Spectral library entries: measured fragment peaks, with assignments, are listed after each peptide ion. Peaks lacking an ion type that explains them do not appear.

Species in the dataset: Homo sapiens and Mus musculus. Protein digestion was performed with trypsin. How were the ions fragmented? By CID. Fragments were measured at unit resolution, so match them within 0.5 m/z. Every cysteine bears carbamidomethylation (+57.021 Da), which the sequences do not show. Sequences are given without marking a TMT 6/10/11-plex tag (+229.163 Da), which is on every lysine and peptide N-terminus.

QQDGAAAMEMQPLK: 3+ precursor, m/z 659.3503
[
peak 293.60 I=86 y3^2;
peak 376.20 I=74 y1;
peak 436.40 I=111 b7^2;
peak 501.61 I=164 b8^2;
peak 566.33 I=728 b9^2;
peak 586.30 I=999 y3;
peak 587.29 I=239 y3 M+1;
peak 631.88 I=563 b10^2;
peak 641.25 I=40 b4-17;
peak 650.89 I=37 y10-18^2;
peak 695.63 I=208 b11^2;
peak 714.55 I=167 y4;
peak 729.28 I=61 b5;
peak 800.32 I=71 b6;
peak 845.45 I=61 y5;
peak 871.45 I=170 b7;
peak 872.56 I=37 b7 M+1;
peak 974.42 I=41 y6;
peak 1002.43 I=77 b8;
peak 1131.43 I=119 b9;
peak 1132.42 I=50 b9 M+1
]
Match probability: 0.99